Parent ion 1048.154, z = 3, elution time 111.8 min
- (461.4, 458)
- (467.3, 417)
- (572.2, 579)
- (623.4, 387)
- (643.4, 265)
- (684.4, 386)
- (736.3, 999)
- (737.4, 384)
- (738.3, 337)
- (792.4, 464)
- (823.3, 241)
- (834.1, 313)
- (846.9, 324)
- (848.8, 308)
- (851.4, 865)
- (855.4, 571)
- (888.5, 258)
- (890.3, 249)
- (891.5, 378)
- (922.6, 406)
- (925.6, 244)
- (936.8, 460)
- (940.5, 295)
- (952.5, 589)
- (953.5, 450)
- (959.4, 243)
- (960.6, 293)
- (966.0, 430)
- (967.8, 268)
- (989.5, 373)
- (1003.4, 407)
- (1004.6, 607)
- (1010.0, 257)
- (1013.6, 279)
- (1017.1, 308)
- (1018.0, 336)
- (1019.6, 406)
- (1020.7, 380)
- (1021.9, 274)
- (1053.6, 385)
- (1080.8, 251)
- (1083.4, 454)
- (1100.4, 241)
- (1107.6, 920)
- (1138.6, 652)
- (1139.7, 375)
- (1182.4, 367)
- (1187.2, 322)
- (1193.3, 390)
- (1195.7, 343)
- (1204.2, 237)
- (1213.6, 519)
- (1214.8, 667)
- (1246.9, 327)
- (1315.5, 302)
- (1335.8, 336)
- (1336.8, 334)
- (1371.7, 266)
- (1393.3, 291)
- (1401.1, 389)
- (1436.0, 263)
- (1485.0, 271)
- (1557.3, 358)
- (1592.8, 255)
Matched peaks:
461.4,y4
736.3,y6
851.4,y7
952.5,y8
1138.6,y10
855.4,y15^2
936.8,y16^2
1021.9,y18^2
890.3,y24^3
1100.4,b10
1213.6,b11
1003.4,b18^2
1204.2,b22^2
1485.0,b27^2
737.4,y6 M+1
953.5,y8 M+1
1139.7,y10 M+1
Candidate: EESEGNLK(carb)GILGYVDEDLVSTDFQGDNR (confidence 35%)

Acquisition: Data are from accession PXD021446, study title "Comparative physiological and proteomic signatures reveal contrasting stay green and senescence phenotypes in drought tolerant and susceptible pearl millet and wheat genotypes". Species listed for the study: Triticum aestivum and [Pennisetum] glaucum subsp. monodii. Recorded for this sample: extract: total protein, SDS-PAGE pre-fractionated, in-gel tryptic digest. The proteins underwent trypsin digestion. Note that the data were acquired on LTQ Orbitrap Elite with CID fragmentation. Fragment m/z values are accurate only to about 0.5.